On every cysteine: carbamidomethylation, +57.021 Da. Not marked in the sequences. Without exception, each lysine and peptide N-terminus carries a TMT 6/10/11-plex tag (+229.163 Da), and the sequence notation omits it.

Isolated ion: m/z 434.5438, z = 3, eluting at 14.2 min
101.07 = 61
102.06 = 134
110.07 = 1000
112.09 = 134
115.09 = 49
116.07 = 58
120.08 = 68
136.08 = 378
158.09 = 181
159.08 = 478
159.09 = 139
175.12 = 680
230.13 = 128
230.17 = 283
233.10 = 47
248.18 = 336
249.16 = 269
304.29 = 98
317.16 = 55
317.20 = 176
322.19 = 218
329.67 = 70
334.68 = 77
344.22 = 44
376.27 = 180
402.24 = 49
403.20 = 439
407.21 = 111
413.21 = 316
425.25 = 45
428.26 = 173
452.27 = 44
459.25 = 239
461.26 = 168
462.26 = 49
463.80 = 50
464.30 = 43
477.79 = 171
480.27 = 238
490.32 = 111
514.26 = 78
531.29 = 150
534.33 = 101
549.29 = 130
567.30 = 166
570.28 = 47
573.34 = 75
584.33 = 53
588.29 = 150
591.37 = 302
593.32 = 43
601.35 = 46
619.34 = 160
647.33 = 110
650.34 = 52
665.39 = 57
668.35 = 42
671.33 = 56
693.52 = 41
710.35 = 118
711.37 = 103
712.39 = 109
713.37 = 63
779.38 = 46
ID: SYSM[Oxidation]EHFR
Assignment confidence: 99%
Also possible: n/a
Precursor mass error: +1.7 ppm; Share of listed intensity explained: 50%; Bonds covered: 7 of 7; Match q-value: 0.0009; From protein: Pro-opiomelanocortin (Pomc, P01194); Location: 124-131; Taxon: Rattus norvegicus; Measured neutral mass: 1300.610 Da; Order not fixed by the main ion series: none
Fragment annotation: [(175.12, "y1+"), (322.19, "y2+"), (459.25, "y3+"), (230.13, "y3++"), (588.29, "y4+"), (317.20, "b1+"), (480.27, "b2+"), (567.30, "b3+"), (158.09, "y1-NH3+"), (570.28, "y4-H2O+"), (671.33, "y5-CH4SO+"), (462.26, "b2-H2O+"), (549.29, "b3-H2O+"), (650.34, "b4-CH4SO+"), (779.38, "b5-CH4SO+"), (452.27, "a2+"), (413.21, "precursor-CH4SO+++"), (102.06, "imm. E"), (110.07, "imm. H"), (112.09, "imm. R-NH3"), (120.08, "imm. F"), (136.08, "imm. Y"), (230.17, "tag ion")]

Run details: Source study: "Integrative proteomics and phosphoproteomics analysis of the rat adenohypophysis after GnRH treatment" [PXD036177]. Organism: Rattus norvegicus. Conditions of this sample: material: adenohypophysis; multiplexed conditions: negative control and GnRH (gonadorelin) treated. Cleaved with trypsin. Acquisition: HCD on Q Exactive HF.